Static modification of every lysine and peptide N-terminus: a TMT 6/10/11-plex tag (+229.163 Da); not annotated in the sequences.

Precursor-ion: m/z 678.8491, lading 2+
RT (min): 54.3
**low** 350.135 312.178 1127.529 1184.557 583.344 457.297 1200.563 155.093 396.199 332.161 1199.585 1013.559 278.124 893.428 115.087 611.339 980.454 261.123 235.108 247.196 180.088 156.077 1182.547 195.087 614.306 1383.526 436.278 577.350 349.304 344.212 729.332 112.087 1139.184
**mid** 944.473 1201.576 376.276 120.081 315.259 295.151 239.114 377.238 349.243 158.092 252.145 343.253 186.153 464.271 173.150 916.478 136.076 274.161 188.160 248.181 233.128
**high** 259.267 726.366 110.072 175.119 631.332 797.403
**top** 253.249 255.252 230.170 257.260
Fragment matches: 175.119 = y1; 312.178 = y2; 631.332 = y5; 893.428 = y7; 980.454 = y8; 377.238 = b1; 464.271 = b2; 611.339 = b3; 726.366 = b4; 797.403 = b5; 944.473 = b6; 158.092 = y1-NH3; 295.151 = y2-NH3; 396.199 = y3-NH3; 614.306 = y5-NH3; 729.332 = y6-NH3; 349.243 = a1; 436.278 = a2; 583.344 = a3; 916.478 = a6; 350.135 = int. SFD; 110.072 = imm(H); 112.087 = imm(R-NH3); 120.081 = imm(F); 230.170 = tag ion
Rank 1: FSFDAFTHR
Confidence in the match: 99%
Formula: C61[13C]4H90N15[15N]O16 | Theoretical neutral mass: 1355.6825 Da | Error: +0.8 ppm | Bond coverage: 8 of 8 | From protein: Aldehyde dehydrogenase (KIW84_052623, A0A9D5AFH7) | Measured neutral mass: 1355.684 Da

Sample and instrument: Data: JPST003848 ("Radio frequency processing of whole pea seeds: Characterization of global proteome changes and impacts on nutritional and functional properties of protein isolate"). Origin (species): Lathyrus oleraceus subsp. oleraceus. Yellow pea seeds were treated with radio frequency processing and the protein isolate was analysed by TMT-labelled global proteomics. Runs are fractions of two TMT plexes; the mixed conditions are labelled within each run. Conditions of this sample: material: seed protein isolate. Digestion of the proteins employed trypsin. Data acquired on Q Exactive.